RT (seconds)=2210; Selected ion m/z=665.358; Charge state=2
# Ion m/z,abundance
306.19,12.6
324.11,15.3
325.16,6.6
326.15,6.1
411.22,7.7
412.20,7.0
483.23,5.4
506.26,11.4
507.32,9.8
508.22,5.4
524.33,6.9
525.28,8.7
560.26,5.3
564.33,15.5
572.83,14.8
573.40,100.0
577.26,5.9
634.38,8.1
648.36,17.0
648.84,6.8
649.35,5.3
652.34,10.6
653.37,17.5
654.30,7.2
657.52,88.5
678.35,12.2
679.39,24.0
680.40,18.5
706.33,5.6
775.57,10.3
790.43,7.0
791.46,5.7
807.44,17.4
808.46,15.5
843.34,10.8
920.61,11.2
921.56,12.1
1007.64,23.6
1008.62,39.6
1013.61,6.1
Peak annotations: y6 = 678.35, b3 +SVH = 324.11, b4 +S = 411.22, b5 +L = 524.33, b6 +Q = 652.34, y5-NH3 = 564.33, b3-H2O = 306.19, b5-H2O = 506.26, b6-H2O = 634.38
Best match: SVHSLQPVYATK (90%)
Theoretical neutral mass: 1328.7089 Da | Share of listed intensity explained: 16% | Bond coverage: 4 of 11 | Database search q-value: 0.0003 | Source protein: Amine oxidase (AB1Y20_022951, A0AB34JET0) | Location: 278-289 | Protein's organism: Prymnesium parvum | Observed mass: 1328.701 Da

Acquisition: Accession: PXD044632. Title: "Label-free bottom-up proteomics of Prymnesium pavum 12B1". The sample is from Prymnesium parvum. Conditions of this sample: strain: 12B1; material: lyophilized cell pellet; extract: tryptic peptides (urea/SDS lysate). The enzyme used for digestion was trypsin. For these measurements the instrument was Orbitrap Fusion and fragmentation was done by CID. The fragment scans are low resolution (about ±0.5 m/z).